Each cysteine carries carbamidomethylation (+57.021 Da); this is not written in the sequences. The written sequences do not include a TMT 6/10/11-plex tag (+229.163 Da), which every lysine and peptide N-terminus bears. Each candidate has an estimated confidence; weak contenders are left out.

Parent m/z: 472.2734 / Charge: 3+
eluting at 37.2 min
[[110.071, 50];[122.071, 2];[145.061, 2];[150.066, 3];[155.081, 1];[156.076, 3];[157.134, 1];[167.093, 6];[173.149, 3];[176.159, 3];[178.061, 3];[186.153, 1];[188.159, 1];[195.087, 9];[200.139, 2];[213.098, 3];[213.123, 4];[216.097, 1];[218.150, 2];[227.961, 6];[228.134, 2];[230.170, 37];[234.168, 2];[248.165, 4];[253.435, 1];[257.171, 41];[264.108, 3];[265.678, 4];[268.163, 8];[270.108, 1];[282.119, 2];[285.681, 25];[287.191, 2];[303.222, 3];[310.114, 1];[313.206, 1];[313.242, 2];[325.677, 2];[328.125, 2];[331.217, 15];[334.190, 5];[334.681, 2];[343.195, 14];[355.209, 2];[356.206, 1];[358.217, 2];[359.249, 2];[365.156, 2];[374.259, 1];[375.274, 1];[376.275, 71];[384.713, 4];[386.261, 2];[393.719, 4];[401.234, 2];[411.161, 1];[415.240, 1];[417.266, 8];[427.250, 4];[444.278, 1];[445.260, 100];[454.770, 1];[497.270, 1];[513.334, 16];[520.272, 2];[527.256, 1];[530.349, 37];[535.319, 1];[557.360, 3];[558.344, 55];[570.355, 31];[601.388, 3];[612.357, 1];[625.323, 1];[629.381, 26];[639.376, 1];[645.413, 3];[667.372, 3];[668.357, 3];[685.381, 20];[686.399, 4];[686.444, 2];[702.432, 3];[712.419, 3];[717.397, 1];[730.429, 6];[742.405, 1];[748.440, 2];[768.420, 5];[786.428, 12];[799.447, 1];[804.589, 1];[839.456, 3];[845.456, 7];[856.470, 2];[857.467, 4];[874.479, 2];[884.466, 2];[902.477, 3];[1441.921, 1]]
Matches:
1. TNIATN(deam)GHK - 99%
Mods: deamidation on N6; Formula: C55[13C]8H105N15[15N]2O19; Calculated mass: 1413.7982 Da; Mass error: +0.1 ppm; Matched intensity: 84%; Stretches of unproven order: none
Fragment assignments: immonium H = 110.071, GH-CO internal = 167.093, GH internal = 195.087, NI-CO internal = 200.139, NI internal = 228.134, tag ion = 230.170, y2++ = 257.171, y3++ = 285.681, a1 = 303.222, N(deam)GH internal = 310.114, b1 = 331.217, y4-NH3++ = 334.681, y4++ = 343.195, y1-NH3 = 359.249, y1 = 376.275, y5-H2O++ = 384.713, y5++ = 393.719, TN(deam)GH internal = 411.161, a2 = 417.266, b2-H2O = 427.250, b2 = 445.260, y2 = 513.334, b8++ = 520.272, a3 = 530.349, b3 = 558.344, y3 = 570.355, a4 = 601.388, b4-NH3 = 612.357, b4 = 629.381, y4-H2O = 667.372, y4-NH3 = 668.357, y4 = 685.381, a5 = 702.432, b5-H2O = 712.419, b5 = 730.429, y5-H2O = 768.420, y5 = 786.428, y6-H2O = 839.456, b6 = 845.456, y6 = 857.467, a7 = 874.479, b7-H2O = 884.466, b7 = 902.477

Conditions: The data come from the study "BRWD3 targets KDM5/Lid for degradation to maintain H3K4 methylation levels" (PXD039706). The sample was obtained from Drosophila melanogaster. Protease used: trypsin. The instrument in this experiment was Orbitrap Fusion; ions were fragmented by HCD.